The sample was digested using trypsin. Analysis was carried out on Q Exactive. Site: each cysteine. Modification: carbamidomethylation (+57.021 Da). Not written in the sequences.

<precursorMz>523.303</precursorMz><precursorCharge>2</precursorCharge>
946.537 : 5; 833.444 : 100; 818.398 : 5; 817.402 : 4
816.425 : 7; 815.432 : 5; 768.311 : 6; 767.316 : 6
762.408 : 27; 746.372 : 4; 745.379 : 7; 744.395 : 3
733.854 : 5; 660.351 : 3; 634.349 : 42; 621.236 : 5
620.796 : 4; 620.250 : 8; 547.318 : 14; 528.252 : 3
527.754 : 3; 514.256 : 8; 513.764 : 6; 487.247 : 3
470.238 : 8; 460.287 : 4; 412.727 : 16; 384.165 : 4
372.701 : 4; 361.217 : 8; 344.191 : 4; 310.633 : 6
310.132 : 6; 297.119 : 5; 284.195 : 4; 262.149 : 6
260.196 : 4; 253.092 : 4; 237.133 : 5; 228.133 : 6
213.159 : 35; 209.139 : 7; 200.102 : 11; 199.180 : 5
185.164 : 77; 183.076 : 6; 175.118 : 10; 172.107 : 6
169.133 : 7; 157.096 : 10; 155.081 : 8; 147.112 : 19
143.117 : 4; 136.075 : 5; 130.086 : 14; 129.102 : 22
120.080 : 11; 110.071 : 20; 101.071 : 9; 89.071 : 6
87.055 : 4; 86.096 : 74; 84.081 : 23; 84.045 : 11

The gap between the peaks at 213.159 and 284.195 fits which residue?
Between the peaks lies a gap of 71.036, matching alanine (A), for which the residue mass is 71.037.

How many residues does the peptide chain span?
10 residues in total.

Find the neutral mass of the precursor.
1044.591 Da, the result of (m/z minus 1.00728) times 2.

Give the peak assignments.
* 175.118 = y1
* 262.149 = y2
* 361.217 = y3
* 460.287 = y4
* 547.318 = y5
* 634.349 = y6
* 762.408 = y7
* 833.444 = y8
* 213.159 = b2
* 284.195 = b3
* 344.191 = y3-NH3
* 744.395 = y7-H2O
* 745.379 = y7-NH3
* 372.701 = y7-H2O²⁺
* 815.432 = y8-H2O
* 816.425 = y8-NH3
* 185.164 = a2
* 172.107 = internal-AQ-CO
* 200.102 = internal-AQ
* 84.045 = imm. Q-NH3
* 86.096 = imm. L/I
* 101.071 = imm. Q

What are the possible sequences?
1. VIAQSSVVSR (prob. 0.99)

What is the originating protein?
Carboxylic ester hydrolase (MEDL_38489, A0A8S3SUS3), residues 220 to 229 (other genes whose proteins hold it: 1).